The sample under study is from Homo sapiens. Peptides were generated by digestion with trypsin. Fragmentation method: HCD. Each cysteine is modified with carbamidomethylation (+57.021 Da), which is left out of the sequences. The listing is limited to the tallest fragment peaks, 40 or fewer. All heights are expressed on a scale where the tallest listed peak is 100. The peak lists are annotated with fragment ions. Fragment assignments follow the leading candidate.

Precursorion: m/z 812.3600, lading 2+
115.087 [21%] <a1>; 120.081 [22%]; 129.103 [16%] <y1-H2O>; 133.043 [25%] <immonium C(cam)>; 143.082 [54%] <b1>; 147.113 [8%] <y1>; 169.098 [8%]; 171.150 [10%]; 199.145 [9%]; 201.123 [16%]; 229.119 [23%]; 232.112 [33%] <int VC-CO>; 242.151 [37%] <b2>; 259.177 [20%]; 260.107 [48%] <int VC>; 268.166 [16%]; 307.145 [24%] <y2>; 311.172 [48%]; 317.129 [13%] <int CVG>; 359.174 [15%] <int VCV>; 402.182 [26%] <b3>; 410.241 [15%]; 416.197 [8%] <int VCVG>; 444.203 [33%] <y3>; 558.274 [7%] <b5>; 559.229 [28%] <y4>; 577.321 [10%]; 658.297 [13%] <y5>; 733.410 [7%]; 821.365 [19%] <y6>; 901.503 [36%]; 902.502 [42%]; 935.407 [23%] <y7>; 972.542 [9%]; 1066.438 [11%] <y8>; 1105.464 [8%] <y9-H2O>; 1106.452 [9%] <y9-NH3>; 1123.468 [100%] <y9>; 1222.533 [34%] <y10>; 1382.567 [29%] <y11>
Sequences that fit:
#1 [+43.0058]-VVCVGMNYVDHCK (prob. 99%)
Calculated monoisotopic mass: 1622.7004 Da | Intensity explained: 69% | Cleavages seen: 12 of 12 | Order not shown by the fragments: none